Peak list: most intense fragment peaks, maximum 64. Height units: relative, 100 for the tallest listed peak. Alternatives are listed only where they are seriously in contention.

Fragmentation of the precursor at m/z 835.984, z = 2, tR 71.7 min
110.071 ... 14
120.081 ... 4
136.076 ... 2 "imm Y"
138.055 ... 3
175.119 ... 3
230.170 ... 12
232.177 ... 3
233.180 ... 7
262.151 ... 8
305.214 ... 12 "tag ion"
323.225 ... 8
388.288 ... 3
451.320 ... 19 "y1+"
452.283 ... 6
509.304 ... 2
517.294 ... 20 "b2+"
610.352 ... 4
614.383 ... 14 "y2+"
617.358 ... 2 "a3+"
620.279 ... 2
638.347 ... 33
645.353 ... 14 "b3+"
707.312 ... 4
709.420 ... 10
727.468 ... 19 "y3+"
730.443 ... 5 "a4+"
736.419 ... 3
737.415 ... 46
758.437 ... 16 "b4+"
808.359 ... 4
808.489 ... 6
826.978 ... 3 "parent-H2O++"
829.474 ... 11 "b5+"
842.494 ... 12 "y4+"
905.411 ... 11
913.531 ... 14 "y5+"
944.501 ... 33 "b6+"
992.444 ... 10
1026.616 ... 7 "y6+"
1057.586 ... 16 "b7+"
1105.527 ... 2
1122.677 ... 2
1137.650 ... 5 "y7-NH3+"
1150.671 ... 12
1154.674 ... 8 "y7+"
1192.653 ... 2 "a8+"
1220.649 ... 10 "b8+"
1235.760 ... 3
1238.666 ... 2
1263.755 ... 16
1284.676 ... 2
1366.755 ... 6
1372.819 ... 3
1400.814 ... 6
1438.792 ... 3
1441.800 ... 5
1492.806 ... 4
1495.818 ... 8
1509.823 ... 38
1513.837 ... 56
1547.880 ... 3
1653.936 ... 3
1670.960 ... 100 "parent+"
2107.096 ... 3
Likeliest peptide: (tmtpro)-PDQLADLYK(tmtpro) (0.99)
Mods: a TMTpro tag on the N-terminus and a TMTpro tag on K9
Explained intensity: 47%
Bond coverage: 7 of 8
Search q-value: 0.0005
Neutral mass: 1669.953 Da
Specificity: one end was not made by the enzyme
Order not shown by the fragments: P1-D2

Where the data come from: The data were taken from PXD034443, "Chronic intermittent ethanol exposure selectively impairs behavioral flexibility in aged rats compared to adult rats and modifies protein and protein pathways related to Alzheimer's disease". The sample comes from Rattus norvegicus. Enzyme used for proteolysis: trypsin. The mass spectrometer was Q Exactive HF.